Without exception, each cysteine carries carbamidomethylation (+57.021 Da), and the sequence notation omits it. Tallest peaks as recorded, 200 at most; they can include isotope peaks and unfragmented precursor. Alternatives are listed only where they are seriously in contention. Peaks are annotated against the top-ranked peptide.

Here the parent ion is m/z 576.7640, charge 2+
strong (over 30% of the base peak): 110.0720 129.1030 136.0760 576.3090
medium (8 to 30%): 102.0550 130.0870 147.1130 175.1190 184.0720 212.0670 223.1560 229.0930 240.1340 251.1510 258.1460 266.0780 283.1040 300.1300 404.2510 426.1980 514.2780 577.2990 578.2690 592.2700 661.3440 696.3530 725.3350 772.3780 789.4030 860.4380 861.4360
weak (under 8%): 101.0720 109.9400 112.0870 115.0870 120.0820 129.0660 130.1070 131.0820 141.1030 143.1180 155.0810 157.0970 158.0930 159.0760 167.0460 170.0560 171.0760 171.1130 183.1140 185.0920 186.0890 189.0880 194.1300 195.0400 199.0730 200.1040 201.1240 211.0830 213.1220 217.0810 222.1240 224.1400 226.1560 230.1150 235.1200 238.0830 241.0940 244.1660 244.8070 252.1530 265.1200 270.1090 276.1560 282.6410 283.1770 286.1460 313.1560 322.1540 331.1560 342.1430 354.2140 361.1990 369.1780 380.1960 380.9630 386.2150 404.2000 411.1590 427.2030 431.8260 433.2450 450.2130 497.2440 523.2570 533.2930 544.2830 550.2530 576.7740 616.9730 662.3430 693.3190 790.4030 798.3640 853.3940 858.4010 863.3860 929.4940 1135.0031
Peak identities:
- 175.1190: y1
- 322.1540: y2
- 450.2130: y3
- 725.3350: y5
- 853.3940: y6
- 229.0930: b2
- 300.1300: b3
- 158.0930: y1-NH3
- 386.2150: y3-CH4SO
- 661.3440: y5-CH4SO
- 789.4030: y6-CH4SO
- 860.4380: y7-CH4SO
- 211.0830: b2-H2O
- 212.0670: b2-NH3
- 283.1040: b3-NH3
- 411.1590: b4-NH3
- 101.0720: immonium Q
- 112.0870: immonium R-NH3
- 120.0820: immonium F
- 662.3430: y5-CH4SO isotope
- 790.4030: y6-CH4SO isotope
- 861.4360: y7-CH4SO isotope
Likeliest peptide: NNAQFQQM(ox)R
Match confidence: 0.99
Mods: oxidation on M8; Monoisotopic mass: 1151.5142 Da; Bond coverage: 6 of 8; Source protein: UV excision repair protein RAD23 (rad23, Q7S306); Measured neutral mass: 1151.513 Da

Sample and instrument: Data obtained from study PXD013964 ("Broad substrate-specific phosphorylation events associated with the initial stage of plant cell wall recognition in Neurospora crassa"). This sample is of Neurospora crassa origin. Conditions of this sample: strain: FGSC 2489; genotype: wild type; medium: Vogel's salts, pre-grown on 2% sucrose; treatment: D-galacturonic acid + L-rhamnose; dose: 1 mM each; time: 2 minute. Peptides were produced with trypsin as the protease. The mass spectrometer used for acquisition was Q Exactive.